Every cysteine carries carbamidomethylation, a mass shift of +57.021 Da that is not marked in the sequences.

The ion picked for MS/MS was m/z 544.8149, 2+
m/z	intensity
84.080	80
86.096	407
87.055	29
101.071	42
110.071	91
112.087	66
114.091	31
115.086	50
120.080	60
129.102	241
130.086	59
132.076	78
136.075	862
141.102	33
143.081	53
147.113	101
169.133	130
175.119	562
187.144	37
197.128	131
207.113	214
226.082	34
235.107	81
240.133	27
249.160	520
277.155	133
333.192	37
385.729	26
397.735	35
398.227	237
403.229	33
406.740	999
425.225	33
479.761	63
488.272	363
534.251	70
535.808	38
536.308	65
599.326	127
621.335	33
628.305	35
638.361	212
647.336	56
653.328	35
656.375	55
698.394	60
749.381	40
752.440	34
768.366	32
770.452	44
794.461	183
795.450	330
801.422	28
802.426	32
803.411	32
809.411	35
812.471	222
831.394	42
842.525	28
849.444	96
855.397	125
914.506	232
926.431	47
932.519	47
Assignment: IYPVGRLDR, probability 0.90
Chemical formula: C49H81N15O13 | Monoisotopic mass: 1087.6138 Da | Precursor error: +1.3 ppm | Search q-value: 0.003 | Neutral mass: 1087.615 Da
Ion assignments: 86.096 [immonium L/I] | 112.087 [immonium R-17] | 136.075 [immonium Y] | 169.133 [int. PV-28] | 175.119 [y1] | 197.128 [int. PV] | 249.160 [a2] | 277.155 [b2] | 397.735 [y7-18^2] | 398.227 [y7-17^2] | 403.229 [y3] | 406.740 [y7^2] | 479.761 [y8-17^2] | 488.272 [y8^2] | 535.808 [precursor-18^2] | 599.326 [y5-17] | 638.361 [int. PVGRLD] | 698.394 [y6-17] | 794.461 [y7-18] | 795.450 [y7-17] | 812.471 [y7] | 914.506 [b8]

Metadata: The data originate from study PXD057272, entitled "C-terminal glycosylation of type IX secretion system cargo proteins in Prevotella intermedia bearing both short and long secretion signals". Sample source (organism): Prevotella intermedia ATCC 25611 = DSM 20706. The sample: strain: ATCC 25611; medium: brain-heart infusion and tryptic soy broth with hemin, vitamin K and cysteine; time: 24 h growth. Protease: trypsin. The instrument was Orbitrap Fusion Lumos.